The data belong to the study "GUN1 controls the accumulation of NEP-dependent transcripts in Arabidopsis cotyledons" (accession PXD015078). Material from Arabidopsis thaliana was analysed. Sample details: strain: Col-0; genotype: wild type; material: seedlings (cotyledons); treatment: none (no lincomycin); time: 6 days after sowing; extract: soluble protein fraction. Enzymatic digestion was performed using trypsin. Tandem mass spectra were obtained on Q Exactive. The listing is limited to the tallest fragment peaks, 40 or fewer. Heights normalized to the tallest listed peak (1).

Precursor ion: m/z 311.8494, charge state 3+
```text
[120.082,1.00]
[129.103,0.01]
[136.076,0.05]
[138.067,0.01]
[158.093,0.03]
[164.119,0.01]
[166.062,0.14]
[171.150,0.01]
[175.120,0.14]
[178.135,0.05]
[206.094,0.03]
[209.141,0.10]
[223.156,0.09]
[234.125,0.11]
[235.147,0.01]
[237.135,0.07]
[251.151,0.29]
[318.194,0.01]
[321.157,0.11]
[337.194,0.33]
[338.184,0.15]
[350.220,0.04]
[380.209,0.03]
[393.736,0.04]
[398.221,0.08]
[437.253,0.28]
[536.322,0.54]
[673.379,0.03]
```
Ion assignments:
120.08 immonium F
136.08 immonium Y
158.09 y1-NH3
175.12 y1
209.14 internal HV-CO
223.16 internal LH-CO
237.14 internal HV
251.15 internal LH
321.16 y2-NH3
337.19 y5^2
338.18 y2
350.22 internal LHV
393.74 y6^2
398.22 b3
437.25 y3
536.32 y4
673.38 y5
Likeliest peptide: FLHVVYR (confidence 99%)
PTMs: none
Chemical formula: C46H68N12O9
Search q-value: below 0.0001